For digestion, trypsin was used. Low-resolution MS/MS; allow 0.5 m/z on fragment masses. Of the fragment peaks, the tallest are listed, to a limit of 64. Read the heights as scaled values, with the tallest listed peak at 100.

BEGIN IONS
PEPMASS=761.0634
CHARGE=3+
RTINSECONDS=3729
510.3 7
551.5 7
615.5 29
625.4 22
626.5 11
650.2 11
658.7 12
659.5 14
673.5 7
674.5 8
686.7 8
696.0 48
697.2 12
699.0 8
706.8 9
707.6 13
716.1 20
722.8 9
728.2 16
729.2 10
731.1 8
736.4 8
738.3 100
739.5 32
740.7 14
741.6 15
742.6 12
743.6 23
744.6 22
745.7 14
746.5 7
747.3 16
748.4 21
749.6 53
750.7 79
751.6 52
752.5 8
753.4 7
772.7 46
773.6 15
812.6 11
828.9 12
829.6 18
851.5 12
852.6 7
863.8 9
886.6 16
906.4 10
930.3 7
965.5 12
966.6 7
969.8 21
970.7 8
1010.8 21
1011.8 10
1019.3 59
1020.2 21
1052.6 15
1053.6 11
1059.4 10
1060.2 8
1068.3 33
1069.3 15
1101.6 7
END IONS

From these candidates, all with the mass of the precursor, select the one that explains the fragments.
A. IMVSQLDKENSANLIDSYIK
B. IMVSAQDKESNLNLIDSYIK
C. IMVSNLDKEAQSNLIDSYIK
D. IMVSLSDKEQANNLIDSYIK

C

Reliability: 0.99
Assignments:
  738.3 y6
  1019.3 y18^2+
  772.7 b14^2+
  1068.3 b19^2+
  739.5 y6 13C
  615.5 b11^2+
  625.4 y5
  969.8 y17^2+
  716.1 b13^2+
  886.6 b16^2+
  1052.6 y9
  851.5 y7
  965.5 y8
  812.6 y14^2+
  1053.6 y9 13C
  551.5 b10^2+
  966.6 y8 13C
  1101.6 b10
  852.6 y7 13C
  510.3 y4
  930.3 b17^2+